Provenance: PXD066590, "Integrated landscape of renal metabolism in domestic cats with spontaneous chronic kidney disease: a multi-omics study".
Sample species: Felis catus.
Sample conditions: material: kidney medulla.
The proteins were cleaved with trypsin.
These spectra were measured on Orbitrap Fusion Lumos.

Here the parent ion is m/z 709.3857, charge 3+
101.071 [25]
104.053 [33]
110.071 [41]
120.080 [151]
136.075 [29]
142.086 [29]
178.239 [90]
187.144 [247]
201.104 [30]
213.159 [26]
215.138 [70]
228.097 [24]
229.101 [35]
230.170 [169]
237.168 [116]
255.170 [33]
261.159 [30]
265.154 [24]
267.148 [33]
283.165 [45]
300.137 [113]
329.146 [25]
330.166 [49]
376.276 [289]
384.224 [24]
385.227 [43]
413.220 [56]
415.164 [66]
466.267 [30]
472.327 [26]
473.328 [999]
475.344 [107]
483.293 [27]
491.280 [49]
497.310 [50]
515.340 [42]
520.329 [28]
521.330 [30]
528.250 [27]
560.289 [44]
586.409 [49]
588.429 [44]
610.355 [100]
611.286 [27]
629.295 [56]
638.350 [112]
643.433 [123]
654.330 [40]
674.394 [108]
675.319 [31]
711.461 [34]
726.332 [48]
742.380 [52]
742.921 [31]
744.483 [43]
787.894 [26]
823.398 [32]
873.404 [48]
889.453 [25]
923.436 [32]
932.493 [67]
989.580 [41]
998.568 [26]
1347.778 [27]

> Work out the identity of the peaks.
376.28 = y1 +K[+229.1629], 473.33 = y2 +P, 237.17 = y2²⁺, 586.41 = y3 +L, 643.43 = y4 +G, 744.48 = y5 +T, 989.58 = y8 +SGT, 215.14 = b2 +TL, 330.17 = b3 +D, 629.30 = b6 +PMA, 742.38 = b7 +I, 889.45 = b8 +F, 611.29 = b6-H2O, 187.14 = a2, 201.10 = int(PM-CO), 229.10 = int(PM), 261.16 = int(IF), 300.14 = int(PMA), 413.22 = int(PMAI), 415.16 = int(DPMA), 560.29 = int(PMAIF), 104.05 = imm(M), 120.08 = imm(F), 230.17 = tag ion

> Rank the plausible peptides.
TLDPMAIFFTSGTTGLPK[+229.1629]
Confidence: 0.99

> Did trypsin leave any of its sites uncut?
No missed sites.

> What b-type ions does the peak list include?
b2, b3, b6, b7 and b8.